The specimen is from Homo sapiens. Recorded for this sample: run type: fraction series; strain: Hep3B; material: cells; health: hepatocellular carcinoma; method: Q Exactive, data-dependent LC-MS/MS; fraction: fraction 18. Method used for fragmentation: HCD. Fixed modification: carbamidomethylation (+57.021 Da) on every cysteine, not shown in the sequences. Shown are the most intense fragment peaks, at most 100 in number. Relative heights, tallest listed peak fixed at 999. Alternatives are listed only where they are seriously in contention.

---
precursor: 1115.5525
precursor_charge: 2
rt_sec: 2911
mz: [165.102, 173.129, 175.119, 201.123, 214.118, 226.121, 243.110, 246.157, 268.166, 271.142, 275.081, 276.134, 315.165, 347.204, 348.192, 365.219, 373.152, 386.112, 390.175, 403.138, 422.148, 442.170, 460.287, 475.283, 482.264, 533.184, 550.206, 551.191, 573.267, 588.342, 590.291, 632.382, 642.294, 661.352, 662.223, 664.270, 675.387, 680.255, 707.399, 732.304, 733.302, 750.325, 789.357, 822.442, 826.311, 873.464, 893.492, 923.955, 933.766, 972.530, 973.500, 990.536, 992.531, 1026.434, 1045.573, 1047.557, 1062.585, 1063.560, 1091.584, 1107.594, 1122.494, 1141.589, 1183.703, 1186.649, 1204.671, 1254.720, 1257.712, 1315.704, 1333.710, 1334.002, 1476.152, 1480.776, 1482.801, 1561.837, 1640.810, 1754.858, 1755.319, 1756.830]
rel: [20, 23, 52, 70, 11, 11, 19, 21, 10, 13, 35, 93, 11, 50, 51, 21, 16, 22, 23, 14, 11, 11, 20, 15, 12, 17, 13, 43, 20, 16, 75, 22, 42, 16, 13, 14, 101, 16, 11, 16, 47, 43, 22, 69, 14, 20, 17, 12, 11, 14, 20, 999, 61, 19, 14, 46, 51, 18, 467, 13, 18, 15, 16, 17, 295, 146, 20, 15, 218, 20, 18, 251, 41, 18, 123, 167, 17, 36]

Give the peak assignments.
175.12 (y1 +R), 246.16 (y2 +A), 347.20 (y3 +T), 460.29 (y4 +L), 588.34 (y5 +Q), 675.39 (y6 +S), 822.44 (y7 +F), 893.49 (y8 +A), 990.54 (y9 +P), 1091.58 (y10 +T), 1204.67 (y11 +L), 1333.71 (y12 +E), 1480.78 (y13 +F), 1640.81 (y14 +C), 1754.86 (y15 +N), 201.12 (b2 +SL), 348.19 (b3 +F), 590.29 (b5 +QN), 750.33 (b6 +C), 1026.43 (b8 +FE), 972.53 (y9-H2O), 973.50 (y9-NH3), 1186.65 (y11-H2O), 1315.70 (y12-H2O), 573.27 (b5-NH3), 732.30 (b6-H2O), 733.30 (b6-NH3), 1122.49 (b9-NH3), 173.13 (a2), 243.11 (int. QN), 275.08 (int. NC), 276.13 (int. FQ), 390.18 (int. FQN), 403.14 (int. QNC), 422.15 (int. NCF), 550.21 (int. FQNC), 551.19 (int. NCFE)

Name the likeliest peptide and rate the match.
1. SLFQNCFELTPAFSQLTAR [0.99]

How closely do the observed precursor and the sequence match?
The computed m/z is 1115.5517; the error is therefore +0.7 ppm.

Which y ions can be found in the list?
y1, y2, y3, y4, y5, y6, y7, y8, y9, y10, y11, y12, y13, y14 and y15.

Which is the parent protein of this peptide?
RNA helicase aquarius (AQR, O60306), residues 1308 to 1326.